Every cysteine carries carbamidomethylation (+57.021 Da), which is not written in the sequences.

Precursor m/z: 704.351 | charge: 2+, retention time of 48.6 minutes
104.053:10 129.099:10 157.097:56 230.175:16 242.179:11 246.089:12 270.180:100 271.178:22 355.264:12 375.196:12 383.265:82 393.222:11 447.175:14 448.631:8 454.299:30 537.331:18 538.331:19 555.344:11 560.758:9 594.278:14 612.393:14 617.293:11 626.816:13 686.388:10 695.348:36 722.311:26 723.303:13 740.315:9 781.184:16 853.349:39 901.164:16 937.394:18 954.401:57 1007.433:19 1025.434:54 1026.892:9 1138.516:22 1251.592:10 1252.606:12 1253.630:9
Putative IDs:
#1 [Carbamyl]-LLLATMESMNGGK | 90%
Modified residues: carbamylation on the N-terminus; Chemical formula: C58H102N16O20S2; Calculated monoisotopic mass: 1406.6898 Da; Explained intensity: 74%; Bonds covered: 7 of 12; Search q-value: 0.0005; From protein: Aldehyde dehydrogenase 1A1 (ALDH1A1, P00352); Taxon: Homo sapiens; Order taken from the database: E7-M9, N10-K13
Interpreted peaks:
104.053 10 Imm-M
129.099 10 a(1)
157.097 56 b(1)
230.175 16 ?
242.179 11 ?
246.089 12 int(MN)
270.180 100 b(2)
271.178 22 ?
355.264 12 a(3)
375.196 12 y(4)
383.265 82 b(3)
393.222 11 ?
447.175 14 ?
448.631 8 ?
454.299 30 b(4)
537.331 18 b(5)-H2O
538.331 19 ?
555.344 11 b(5)
560.758 9 y(11)-H2O^2
594.278 14 ?
612.393 14 ?
617.293 11 y(12)-H2O^2
626.816 13 ?
686.388 10 b(6)
695.348 36 prec-H2O^2
722.311 26 y(7)
723.303 13 ?
740.315 9 ?
781.184 16 ?
853.349 39 y(8)
901.164 16 ?
937.394 18 ?
954.401 57 y(9)
1007.433 19 y(10)-H2O
1025.434 54 y(10)
1026.892 9 ?
1138.516 22 y(11)
1251.592 10 y(12)
1252.606 12 y(12) 13C
1253.630 9 ?

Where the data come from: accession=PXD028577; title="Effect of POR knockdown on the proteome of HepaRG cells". This sample is of Homo sapiens origin. Sample details: strain: HepaRG; material: differentiated HepaRG cells; genotype: vector control. Peptides were generated by digestion with trypsin. Data acquired on 6550 iFunnel Q-TOF LC/MS.